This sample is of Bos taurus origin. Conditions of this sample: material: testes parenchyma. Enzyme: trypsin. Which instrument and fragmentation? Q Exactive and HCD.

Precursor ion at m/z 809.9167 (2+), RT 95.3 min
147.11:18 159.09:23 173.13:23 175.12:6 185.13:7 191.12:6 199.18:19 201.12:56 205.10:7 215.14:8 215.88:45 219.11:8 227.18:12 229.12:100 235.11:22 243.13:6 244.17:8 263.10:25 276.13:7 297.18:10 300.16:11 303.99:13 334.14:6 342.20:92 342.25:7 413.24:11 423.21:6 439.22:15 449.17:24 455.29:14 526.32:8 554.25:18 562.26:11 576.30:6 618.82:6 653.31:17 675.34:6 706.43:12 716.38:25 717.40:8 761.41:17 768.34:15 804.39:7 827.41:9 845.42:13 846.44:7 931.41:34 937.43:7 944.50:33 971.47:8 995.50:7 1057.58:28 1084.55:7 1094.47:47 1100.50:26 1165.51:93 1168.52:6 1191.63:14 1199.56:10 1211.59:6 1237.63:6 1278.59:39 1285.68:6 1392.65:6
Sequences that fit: {"DFADILVEPTLEEK": "99%"}
PTMs: none
Error: +3.1 ppm
Explained intensity: 19%
Cleavages seen: 8 of 13
Residues whose order the peaks leave open: D1-F2, P9-E13
Peak identities:
147.11,y1
235.11,a2
263.10,b2
334.14,b3
449.17,b4
562.26,b5
675.34,b6
716.38,y6
827.41,y7-H2O
845.42,y7
944.50,y8
1057.58,y9
1285.68,y11
Another precursor seems to contribute: DLLIAYYDVDYEK, charge 2, m/z 810.39; its peaks: b2 229.12, b3 342.20, y3 439.22, b4 455.29, b5 526.32, y4 554.25, y5 653.31, y6 768.34, y7 931.41, y8 1094.47, y9 1165.51, y10 1278.59